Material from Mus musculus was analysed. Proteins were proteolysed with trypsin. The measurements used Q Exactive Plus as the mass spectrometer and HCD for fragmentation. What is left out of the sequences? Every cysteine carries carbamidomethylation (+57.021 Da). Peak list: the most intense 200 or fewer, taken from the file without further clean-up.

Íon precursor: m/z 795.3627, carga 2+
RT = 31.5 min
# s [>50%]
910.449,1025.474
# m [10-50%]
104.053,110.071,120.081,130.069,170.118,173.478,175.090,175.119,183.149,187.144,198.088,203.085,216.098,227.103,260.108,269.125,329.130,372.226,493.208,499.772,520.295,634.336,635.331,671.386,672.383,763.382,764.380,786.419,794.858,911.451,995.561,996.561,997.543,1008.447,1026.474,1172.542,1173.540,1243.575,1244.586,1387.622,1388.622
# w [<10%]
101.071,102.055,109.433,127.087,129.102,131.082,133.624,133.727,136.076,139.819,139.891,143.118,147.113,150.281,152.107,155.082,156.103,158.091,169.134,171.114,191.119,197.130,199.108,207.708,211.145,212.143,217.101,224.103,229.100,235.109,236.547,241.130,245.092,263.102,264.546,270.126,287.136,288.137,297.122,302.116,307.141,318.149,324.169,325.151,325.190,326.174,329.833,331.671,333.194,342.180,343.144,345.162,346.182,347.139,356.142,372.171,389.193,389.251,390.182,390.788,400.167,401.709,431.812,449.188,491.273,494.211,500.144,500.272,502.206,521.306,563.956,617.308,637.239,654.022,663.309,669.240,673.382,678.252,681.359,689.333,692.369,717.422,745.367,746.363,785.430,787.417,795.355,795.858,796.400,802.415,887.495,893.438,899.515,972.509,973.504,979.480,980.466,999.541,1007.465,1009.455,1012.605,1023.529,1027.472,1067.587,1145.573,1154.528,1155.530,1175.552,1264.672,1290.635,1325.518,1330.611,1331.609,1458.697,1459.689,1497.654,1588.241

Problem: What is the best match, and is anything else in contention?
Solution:
#1 MAGSAFDFENMK(hib)R (confidence 90%)

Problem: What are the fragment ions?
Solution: 175.119: y1, 389.251: y2, 520.295: y3, 634.336: y4, 763.382: y5, 910.449: y6, 1025.474: y7, 1172.542: y8, 1243.575: y9, 1330.611: y10, 1387.622: y11, 203.085: b2, 260.108: b3, 347.139: b4, 158.091: y1-NH3, 372.226: y2-NH3, 617.308: y4-NH3, 745.367: y5-H2O, 1007.465: y7-H2O, 1008.447: y7-NH3, 1154.528: y8-H2O, 1155.530: y8-NH3, 329.130: b4-H2O, 400.167: b5-H2O, 175.090: a2, 795.355: prec^2+, 198.088: internal AGS-H2O, 216.098: internal AGS, 235.109: internal FD-CO, 263.102: internal FD, 287.136: internal AGSA, 346.182: internal MK(hib), 102.055: imm. E, 104.053: imm. M, 120.081: imm. F, 217.101: internal AGS M+1, 288.137: internal AGSA M+1, 746.363: y5-H2O M+1, 764.380: y5 M+1, 795.858: prec^2+ M+1, 911.451: y6 M+1, 1009.455: y7-NH3 M+1, 1026.474: y7 M+1, 1027.472: y7 M+2, 1173.540: y8 M+1, 1244.586: y9 M+1, 1331.609: y10 M+1, 1388.622: y11 M+1

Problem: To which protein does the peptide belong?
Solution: Rab GDP dissociation inhibitor alpha (Gdi1, P50396), residues 424 to 436.

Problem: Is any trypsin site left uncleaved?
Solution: None.

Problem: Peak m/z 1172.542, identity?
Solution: What appears at m/z 1172.542 is y8, namely the last 8 residues (FDFENMKR), charge 1+.